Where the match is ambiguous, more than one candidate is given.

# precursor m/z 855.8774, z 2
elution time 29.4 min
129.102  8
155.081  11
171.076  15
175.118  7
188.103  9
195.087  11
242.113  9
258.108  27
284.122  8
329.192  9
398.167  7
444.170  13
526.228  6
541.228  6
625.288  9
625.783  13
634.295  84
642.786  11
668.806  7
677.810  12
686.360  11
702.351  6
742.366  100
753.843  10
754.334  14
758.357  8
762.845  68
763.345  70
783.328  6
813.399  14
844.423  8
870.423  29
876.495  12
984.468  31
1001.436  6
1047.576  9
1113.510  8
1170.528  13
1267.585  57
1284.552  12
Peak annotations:
mz,ion
155.081,internal PG
171.076,internal P(ox)G
175.118,y1
242.113,internal GSP
258.108,internal P(ox)GS
284.122,internal PGE
329.192,y3
398.167,internal PGEN
444.170,b5
526.228,internal PGENGA
541.228,b6
625.288,y13-H2O++
625.783,y13-NH3++
634.295,y13++
668.806,y14-H2O++
677.810,y14++
742.366,y7
753.843,y16-H2O++
754.334,y16-NH3++
762.845,y16++
763.345,y16++ 13C
813.399,y8
870.423,y9
984.468,y10
1113.510,y11
1170.528,y12
1267.585,y13
Best candidate: GEP(ox)GSPGENGAPGQMGPR (confidence 0.70)

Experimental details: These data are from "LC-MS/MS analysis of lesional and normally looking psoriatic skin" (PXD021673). Biological source: Homo sapiens. Sample conditions: material: healthy skin; clinical group: healthy volunteer. The proteins underwent trypsin digestion. Fragmentation was carried out by HCD, with Q Exactive as the instrument.